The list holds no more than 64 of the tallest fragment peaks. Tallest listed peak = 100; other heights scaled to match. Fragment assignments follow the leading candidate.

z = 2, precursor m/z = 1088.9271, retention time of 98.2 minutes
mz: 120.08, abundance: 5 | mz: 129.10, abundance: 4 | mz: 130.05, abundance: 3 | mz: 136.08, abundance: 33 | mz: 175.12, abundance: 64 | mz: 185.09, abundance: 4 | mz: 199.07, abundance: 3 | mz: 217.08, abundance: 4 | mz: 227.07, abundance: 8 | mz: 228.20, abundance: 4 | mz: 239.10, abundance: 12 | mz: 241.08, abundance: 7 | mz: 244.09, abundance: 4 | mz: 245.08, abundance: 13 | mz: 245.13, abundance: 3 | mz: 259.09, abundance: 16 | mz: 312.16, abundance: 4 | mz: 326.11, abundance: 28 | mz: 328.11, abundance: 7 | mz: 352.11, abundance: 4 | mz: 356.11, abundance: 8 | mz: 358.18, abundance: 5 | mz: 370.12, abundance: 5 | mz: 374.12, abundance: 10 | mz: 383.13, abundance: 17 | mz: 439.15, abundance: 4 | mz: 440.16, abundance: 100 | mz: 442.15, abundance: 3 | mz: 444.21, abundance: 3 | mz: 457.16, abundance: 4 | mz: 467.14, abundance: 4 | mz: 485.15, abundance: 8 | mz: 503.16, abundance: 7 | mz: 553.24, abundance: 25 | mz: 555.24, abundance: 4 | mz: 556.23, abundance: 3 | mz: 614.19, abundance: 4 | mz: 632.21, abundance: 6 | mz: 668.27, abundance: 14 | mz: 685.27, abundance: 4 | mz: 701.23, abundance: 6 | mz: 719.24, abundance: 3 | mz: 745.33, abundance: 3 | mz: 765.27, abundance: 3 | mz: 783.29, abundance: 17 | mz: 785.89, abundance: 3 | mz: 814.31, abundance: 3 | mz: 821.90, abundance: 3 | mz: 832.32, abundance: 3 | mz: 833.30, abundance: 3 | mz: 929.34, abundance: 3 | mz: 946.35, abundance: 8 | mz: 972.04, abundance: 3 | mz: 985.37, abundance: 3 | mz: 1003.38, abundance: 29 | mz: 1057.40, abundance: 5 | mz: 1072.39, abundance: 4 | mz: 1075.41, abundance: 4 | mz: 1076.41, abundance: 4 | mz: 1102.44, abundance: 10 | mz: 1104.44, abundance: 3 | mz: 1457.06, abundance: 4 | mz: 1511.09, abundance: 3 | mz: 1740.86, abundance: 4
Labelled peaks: 136.08 -> imm(Y), 175.12 -> y1, 217.08 -> a2, 227.07 -> b2-H2O, 241.08 -> EE-H2O internal, 244.09 -> NE internal, 245.08 -> b2, 259.09 -> EE internal, 326.11 -> y2, 356.11 -> b3-H2O, 374.12 -> b3, 383.13 -> y3, 440.16 -> y4, 444.21 -> ESLN internal, 485.15 -> b4-H2O, 503.16 -> b4, 553.24 -> y5, 614.19 -> b5-H2O, 632.21 -> b5, 668.27 -> y6, 701.23 -> b6-H2O, 719.24 -> b6, 783.29 -> y7, 814.31 -> b7-H2O, 832.32 -> b7, 929.34 -> b8-NH3, 946.35 -> b8, 985.37 -> y9-H2O, 1003.38 -> y9, 1057.40 -> b9-H2O, 1075.41 -> b9, 1076.41 -> b9 iso1, 1102.44 -> y10
Match: EDEEESLNEVGYDDIGGC(+47.98)R
Match confidence: high, 90%
PTMs: trioxidation on C18
Calculated monoisotopic mass: 2175.8386 Da
Error: +0.5 ppm
Bond coverage: 16 of 18
Protein: Transitional endoplasmic reticulum ATPase (VCP, P55072)
Organism: Homo sapiens
Residues the ladder does not order: E1-D2, G11-Y12

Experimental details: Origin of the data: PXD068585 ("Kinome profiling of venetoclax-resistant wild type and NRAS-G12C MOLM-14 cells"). The material is from Homo sapiens. Sample details: strain: MOLM-14; material: cells; genotype: NRAS G12C; extract: multiplexed kinase inhibitor bead enrichment. The proteins were cleaved with trypsin. How were the spectra acquired? On Q Exactive HF, using HCD.